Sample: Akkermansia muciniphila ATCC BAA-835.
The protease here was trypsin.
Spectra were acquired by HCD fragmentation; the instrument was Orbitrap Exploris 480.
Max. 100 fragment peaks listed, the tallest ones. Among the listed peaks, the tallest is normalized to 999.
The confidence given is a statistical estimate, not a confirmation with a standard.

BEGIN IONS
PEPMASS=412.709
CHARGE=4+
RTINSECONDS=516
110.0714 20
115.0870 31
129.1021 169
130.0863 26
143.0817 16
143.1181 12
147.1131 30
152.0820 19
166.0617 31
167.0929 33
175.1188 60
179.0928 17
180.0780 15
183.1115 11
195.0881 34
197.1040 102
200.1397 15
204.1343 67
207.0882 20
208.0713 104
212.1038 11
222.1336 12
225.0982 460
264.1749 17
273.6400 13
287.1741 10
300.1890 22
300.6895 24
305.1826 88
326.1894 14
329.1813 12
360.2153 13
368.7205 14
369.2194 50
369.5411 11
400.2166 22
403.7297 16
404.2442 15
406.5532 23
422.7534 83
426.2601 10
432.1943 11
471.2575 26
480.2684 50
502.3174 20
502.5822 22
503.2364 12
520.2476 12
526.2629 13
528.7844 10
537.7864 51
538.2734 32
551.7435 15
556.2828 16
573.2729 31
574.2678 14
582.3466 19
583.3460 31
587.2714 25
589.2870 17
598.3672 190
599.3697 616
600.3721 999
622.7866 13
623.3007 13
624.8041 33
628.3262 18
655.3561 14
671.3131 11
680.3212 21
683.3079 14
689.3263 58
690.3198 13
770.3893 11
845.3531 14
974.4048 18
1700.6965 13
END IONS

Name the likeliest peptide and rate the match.
AAKEACDDGRGVAVTGK
Estimated probability: 99%

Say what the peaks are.
115.0870 (a2), 129.1021 (y1-H2O), 130.0863 (y1-NH3), 143.0817 (b2), 147.1131 (y1), 204.1343 (y2), 287.1741 (y3-H2O), 305.1826 (y3), 400.2166 (b4), 422.7534 (y9²⁺), 471.2575 (b5), 480.2684 (y10²⁺), 502.5822 (y15³⁺), 526.2629 (y16³⁺), 537.7864 (y11²⁺), 574.2678 (b6), 587.2714 (b12²⁺), 589.2870 (y12²⁺), 622.7866 (b13²⁺), 624.8041 (y13²⁺), 680.3212 (y14-H2O²⁺), 689.3263 (y14²⁺)

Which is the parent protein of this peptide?
succinate dehydrogenase (Amuc_0985, B2UQS9), residues 351 to 367.